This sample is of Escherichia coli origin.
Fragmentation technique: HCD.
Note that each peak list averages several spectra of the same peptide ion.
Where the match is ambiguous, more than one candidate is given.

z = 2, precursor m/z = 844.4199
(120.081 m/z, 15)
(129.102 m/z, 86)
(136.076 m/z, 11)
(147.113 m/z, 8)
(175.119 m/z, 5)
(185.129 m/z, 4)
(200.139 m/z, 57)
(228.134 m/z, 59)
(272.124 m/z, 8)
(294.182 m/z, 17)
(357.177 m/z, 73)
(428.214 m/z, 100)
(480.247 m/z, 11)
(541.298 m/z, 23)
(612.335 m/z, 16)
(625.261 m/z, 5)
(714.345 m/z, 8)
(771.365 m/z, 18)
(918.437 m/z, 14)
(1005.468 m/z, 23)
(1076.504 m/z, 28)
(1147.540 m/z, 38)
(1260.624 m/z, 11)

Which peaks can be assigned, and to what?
[(120.08, "Imm-F"), (129.10, "a1"), (147.11, "y1"), (185.13, "int. AI"), (200.14, "a2"), (228.13, "b2"), (272.12, "int. AEA"), (294.18, "y2"), (357.18, "b3"), (428.21, "b4"), (480.25, "y4"), (541.30, "b5"), (612.34, "b6"), (714.35, "y6"), (771.37, "y7"), (918.44, "y8"), (1005.47, "y9"), (1076.50, "y10"), (1147.54, "y11"), (1260.62, "y12")]

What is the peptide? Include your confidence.
[Carbamidomethyl]-VAEAIAASFGSFADFK, firm, 99%